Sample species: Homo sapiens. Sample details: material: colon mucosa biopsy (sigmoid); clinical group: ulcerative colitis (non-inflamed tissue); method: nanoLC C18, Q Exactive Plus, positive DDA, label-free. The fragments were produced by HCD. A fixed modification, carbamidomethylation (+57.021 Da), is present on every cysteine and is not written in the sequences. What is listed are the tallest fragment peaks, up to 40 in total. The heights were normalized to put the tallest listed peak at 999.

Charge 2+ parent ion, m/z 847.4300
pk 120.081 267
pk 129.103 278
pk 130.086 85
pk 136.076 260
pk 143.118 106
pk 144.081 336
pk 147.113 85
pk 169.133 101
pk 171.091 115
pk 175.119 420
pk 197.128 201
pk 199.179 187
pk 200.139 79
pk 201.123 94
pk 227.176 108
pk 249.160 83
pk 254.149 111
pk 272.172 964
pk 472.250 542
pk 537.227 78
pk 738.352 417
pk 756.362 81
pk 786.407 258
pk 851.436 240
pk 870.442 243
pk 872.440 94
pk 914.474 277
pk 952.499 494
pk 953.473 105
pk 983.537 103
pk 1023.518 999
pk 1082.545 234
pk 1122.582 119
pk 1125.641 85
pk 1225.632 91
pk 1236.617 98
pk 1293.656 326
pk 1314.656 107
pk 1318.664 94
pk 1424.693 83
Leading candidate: GLTEGNVATINYTGQR - 99%
Formula: C71H116N22O26
Calculated mass: 1692.8431 Da
Mass error: +1.4 ppm
Bonds covered: 8 of 15
Source protein: Long-chain fatty acid transport protein 3 (SLC27A3, Q5K4L6)
Peak identities:
pk 120.081 267 ?
pk 129.103 278 ?
pk 130.086 85 ?
pk 136.076 260 immonium Y
pk 143.118 106 a2
pk 144.081 336 ?
pk 147.113 85 ?
pk 169.133 101 ?
pk 171.091 115 ?
pk 175.119 420 y1
pk 197.128 201 ?
pk 199.179 187 ?
pk 200.139 79 ?
pk 201.123 94 ?
pk 227.176 108 ?
pk 249.160 83 ?
pk 254.149 111 b3-H2O
pk 272.172 964 ?
pk 472.250 542 ?
pk 537.227 78 ?
pk 738.352 417 y6
pk 756.362 81 ?
pk 786.407 258 ?
pk 851.436 240 y7
pk 870.442 243 ?
pk 872.440 94 ?
pk 914.474 277 ?
pk 952.499 494 y8
pk 953.473 105 ?
pk 983.537 103 ?
pk 1023.518 999 y9
pk 1082.545 234 ?
pk 1122.582 119 y10
pk 1125.641 85 ?
pk 1225.632 91 ?
pk 1236.617 98 y11
pk 1293.656 326 y12
pk 1314.656 107 ?
pk 1318.664 94 ?
pk 1424.693 83 ?